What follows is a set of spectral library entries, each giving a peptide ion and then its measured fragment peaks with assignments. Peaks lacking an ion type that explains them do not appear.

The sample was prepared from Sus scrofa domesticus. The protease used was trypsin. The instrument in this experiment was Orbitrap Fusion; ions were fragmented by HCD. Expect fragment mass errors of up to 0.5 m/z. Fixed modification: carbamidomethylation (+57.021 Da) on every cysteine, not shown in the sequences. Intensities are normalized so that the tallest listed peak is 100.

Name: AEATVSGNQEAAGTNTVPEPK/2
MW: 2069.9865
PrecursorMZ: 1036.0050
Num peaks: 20
129.09 7 y1-H2O
130.04 7 y1-NH3
147.07 8 y1
201.03 31 b2
227.06 10 y2-NH3
244.17 90 y2 or a3
272.09 15 b3
355.20 49 b4-H2O
373.18 19 b4 or y3
452.29 9 y4-H2O
454.34 13 b5-H2O
470.21 100 y4
471.18 18 y4 M+1
784.49 9 y7
942.55 23 y9
1013.56 24 y10
1014.47 17 y10 M+1
1084.71 20 y11
1213.63 10 y12
1214.53 9 y12 M+1
Estimated confidence: near certain

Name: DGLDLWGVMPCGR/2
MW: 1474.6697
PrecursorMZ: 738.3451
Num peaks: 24
159.07 8 W immonium
173.08 4 b2
175.16 3 y1
286.18 16 b3
401.26 29 b4
402.24 8 b4 M+1
472.32 14 y4-NH3
486.40 6 a5
489.39 43 y4
490.38 9 y4 M+1
514.47 8 b5
603.45 4 y5-NH3
620.46 34 y5
621.48 11 y5 M+1
700.60 5 b6
719.59 16 y6
720.54 3 y6 M+1
776.60 100 y7
777.60 39 y7 M+1
962.73 60 y8
963.70 33 y8 M+1
1075.83 11 y9
1076.79 5 y9 M+1
1190.83 7 y10
Estimated confidence: near certain

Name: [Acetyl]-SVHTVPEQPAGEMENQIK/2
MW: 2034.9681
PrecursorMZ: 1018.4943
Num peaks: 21
147.09 12 y1
338.16 17 a3
366.18 49 b3
388.21 9 y3
439.20 9 a4
449.17 100 b4-H2O
450.30 7 b4-H2O M+1
467.26 60 b4
468.15 12 b4 M+1
502.39 12 y4
548.22 95 b5-H2O
549.29 17 b5-H2O M+1
566.32 28 b5
631.35 7 y5
762.42 9 y6
920.56 9 b8
1116.48 29 y10
1117.44 23 y10 M+1
1453.61 9 y13-NH3
1470.71 56 y13
1471.67 44 y13 M+1
Estimated confidence: near certain

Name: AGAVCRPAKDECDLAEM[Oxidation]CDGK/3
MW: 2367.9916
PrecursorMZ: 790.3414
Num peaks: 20
129.03 60 b2
147.04 16 y1
186.08 26 y2-H2O
200.08 41 b3
204.14 100 y2
319.16 23 y3
479.40 26 y4
615.46 52 b6
616.61 16 b6 M+1
626.25 30 y5
716.12 45 b13++
748.00 16 y19+++
755.38 19 y6 or a8
763.49 21 b14-H2O++
772.60 46 b14++
783.32 23 b8
826.17 46 y7
827.32 18 y7 M+1
939.57 35 y8
1121.39 16 y19++
Estimated confidence: near certain